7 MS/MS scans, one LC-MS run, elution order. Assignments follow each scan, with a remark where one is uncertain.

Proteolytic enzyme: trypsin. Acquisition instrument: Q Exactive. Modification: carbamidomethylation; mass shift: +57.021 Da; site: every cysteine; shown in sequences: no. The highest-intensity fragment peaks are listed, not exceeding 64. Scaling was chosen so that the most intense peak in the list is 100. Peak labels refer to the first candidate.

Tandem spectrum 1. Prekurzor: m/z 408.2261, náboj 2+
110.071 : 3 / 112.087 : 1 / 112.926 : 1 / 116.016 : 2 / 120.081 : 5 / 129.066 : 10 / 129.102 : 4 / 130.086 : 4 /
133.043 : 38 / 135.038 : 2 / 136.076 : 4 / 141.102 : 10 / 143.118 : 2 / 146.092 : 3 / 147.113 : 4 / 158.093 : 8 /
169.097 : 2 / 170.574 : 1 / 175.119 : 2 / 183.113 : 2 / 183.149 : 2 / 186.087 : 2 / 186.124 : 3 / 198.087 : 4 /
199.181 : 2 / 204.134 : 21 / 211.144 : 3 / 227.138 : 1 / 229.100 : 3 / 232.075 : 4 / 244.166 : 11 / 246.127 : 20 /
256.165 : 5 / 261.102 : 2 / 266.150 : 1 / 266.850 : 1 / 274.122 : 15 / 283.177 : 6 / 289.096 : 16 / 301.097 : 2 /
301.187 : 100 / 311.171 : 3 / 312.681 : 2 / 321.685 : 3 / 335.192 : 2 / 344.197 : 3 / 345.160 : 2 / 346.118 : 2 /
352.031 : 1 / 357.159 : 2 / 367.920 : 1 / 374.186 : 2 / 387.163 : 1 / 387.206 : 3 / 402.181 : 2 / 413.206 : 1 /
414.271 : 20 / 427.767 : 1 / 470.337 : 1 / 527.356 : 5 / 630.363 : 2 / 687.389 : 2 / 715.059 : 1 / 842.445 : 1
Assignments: -
Rank 1: unidentified

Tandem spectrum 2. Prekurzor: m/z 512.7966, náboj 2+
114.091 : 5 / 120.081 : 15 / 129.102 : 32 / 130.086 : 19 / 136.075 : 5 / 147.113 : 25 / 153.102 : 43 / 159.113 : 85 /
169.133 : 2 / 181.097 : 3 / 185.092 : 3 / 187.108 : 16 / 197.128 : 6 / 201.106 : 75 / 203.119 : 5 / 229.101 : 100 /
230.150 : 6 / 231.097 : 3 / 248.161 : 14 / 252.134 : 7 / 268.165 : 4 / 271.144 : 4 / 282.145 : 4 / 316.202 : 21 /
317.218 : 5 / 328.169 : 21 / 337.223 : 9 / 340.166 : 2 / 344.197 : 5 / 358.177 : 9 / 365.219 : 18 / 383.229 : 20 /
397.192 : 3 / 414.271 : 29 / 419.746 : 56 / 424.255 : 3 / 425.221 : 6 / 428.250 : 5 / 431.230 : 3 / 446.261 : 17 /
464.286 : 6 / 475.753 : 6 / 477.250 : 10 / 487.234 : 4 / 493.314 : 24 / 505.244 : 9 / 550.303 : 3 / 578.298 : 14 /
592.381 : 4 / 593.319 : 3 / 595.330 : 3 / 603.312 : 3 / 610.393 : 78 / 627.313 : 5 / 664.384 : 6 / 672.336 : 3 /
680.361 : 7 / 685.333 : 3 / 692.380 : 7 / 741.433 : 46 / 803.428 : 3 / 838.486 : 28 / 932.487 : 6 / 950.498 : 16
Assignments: 147.113 is y_1, 317.218 is y_3, 414.271 is y_4, 610.393 is y_6, 741.433 is y_7, 838.486 is y_8, 419.746 is y_8^2, 187.108 is b_2, 129.102 is y_1-18, 130.086 is y_1-17, 397.192 is b_4-18, 159.113 is a_2, 252.134 is int. PPG, 268.165 is int. PGI, 328.169 is int. VPM, 365.219 is int. PPGI, 425.221 is int. PMVP
Rank 1: SVPMVPPGIK
Est. probability: 0.95
PTMs: none | Elemental formula: C47H81N11O12S | Calculated monoisotopic mass: 1023.5787 Da | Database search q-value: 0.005

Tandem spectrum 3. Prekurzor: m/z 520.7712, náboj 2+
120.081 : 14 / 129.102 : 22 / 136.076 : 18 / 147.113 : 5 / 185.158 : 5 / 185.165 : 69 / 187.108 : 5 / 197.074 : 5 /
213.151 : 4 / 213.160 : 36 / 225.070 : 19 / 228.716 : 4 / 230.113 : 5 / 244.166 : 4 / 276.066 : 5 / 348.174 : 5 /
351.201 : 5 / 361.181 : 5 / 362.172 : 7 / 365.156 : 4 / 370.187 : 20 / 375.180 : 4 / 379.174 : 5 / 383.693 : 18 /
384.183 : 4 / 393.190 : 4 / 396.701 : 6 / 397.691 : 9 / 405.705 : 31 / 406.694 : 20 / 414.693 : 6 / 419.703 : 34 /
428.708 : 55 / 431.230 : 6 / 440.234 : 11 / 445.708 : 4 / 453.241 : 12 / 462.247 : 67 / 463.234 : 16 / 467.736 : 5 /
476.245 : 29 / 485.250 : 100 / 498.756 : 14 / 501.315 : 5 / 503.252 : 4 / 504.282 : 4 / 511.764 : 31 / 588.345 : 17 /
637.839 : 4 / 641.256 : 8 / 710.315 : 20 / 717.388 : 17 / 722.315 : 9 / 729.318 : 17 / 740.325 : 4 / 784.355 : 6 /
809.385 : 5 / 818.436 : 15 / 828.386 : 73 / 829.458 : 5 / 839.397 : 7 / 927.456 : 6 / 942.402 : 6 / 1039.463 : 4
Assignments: -
Rank 1: unknown

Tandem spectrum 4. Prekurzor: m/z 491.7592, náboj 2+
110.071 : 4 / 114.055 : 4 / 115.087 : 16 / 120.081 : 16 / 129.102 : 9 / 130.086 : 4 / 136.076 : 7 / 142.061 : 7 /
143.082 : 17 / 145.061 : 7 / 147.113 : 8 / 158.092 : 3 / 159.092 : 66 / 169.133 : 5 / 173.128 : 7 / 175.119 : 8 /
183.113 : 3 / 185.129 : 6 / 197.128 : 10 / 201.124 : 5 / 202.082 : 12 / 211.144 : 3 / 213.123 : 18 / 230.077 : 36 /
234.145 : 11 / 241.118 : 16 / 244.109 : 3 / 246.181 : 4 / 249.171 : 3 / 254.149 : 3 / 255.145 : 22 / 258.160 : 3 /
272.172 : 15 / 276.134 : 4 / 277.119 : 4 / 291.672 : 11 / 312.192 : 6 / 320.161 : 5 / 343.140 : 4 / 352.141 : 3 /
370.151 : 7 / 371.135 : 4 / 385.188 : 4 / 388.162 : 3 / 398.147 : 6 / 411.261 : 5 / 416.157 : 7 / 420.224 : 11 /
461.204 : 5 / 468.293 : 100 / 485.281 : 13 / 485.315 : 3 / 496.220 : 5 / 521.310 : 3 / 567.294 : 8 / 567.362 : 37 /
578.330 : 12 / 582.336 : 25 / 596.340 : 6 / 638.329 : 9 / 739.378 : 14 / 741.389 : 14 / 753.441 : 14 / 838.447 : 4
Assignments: -
Rank 1: none found
A peptide near this m/z would explain some peaks: TPIVGQPSIPGGPVR, 3+, precursor 492.28. Ions: 175.119 is y_1, 312.192 is b_3, 411.261 is b_4, 485.281 is y_5, 582.336 is y_6, 596.340 is b_6

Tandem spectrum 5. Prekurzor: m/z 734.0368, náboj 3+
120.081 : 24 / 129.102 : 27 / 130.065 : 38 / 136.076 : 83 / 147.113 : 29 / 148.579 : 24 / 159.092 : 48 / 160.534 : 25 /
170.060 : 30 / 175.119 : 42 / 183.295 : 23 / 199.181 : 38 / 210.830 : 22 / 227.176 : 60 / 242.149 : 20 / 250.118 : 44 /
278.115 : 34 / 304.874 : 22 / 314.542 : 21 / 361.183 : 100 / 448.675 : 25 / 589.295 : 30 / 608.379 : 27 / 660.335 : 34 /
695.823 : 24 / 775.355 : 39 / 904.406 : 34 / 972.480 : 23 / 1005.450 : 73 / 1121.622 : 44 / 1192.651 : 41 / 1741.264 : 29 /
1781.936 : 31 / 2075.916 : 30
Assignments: -
Rank 1: no peptide assigned

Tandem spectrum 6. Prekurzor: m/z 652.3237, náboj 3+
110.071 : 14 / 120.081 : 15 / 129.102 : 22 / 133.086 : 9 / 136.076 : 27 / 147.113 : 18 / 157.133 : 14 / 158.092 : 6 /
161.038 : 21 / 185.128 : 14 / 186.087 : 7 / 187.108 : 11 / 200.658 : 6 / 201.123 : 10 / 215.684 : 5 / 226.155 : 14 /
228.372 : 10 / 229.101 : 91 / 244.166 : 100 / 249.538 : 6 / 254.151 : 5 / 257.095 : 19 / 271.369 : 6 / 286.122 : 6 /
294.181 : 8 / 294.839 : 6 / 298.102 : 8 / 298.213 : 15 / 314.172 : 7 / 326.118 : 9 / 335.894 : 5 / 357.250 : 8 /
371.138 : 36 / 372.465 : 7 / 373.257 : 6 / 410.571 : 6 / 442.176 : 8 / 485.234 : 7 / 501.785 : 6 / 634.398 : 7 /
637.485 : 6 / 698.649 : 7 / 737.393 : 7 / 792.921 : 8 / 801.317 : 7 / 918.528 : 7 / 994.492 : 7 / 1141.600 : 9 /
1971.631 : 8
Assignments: -
Rank 1: no confident match

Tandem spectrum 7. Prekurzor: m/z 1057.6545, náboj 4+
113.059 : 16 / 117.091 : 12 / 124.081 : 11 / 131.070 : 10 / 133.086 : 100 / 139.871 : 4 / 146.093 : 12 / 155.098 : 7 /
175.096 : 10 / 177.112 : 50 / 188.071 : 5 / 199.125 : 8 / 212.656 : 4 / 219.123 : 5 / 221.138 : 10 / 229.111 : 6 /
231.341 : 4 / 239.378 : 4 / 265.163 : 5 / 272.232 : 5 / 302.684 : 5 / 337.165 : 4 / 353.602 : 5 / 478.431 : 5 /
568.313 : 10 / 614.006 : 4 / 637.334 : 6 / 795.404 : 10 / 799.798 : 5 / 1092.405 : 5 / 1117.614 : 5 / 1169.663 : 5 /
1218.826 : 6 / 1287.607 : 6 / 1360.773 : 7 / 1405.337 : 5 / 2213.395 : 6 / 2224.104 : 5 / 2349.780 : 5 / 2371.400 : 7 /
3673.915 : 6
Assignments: -
Rank 1: none found